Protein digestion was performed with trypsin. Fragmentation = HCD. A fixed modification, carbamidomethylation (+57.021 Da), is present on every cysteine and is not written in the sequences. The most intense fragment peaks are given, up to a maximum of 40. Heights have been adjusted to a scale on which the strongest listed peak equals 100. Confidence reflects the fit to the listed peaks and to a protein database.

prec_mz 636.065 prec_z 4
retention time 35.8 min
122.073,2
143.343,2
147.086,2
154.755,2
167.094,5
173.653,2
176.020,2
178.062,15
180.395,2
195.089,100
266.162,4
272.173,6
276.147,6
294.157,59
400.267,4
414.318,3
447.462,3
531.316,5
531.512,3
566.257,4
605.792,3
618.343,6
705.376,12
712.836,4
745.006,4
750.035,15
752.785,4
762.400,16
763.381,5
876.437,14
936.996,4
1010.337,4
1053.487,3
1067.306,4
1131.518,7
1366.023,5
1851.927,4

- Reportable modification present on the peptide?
  No, none to report.

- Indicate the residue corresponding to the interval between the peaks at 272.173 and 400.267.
  Peak-to-peak difference 128.094; matches lysine (K), residue mass 128.095.

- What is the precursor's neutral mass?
  First m/z − 1.00728, then × 4: 2540.231 Da.

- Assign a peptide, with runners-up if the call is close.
  GHVPSDADRFQVDLQNGSSMKPR
Probability: 0.99

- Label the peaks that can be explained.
  272.17 → y2
400.27 → y3
531.32 → y4
266.16 → y4(2+)
618.34 → y5
705.38 → y6
762.40 → y7
876.44 → y8
750.04 → y20(3+)
195.09 → b2
294.16 → b3
605.79 → b11(2+)
712.84 → b13(2+)
276.15 → b3-H2O
167.09 → a2

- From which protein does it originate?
  Galectin-8 (LGALS8, O00214), residues 37 to 59.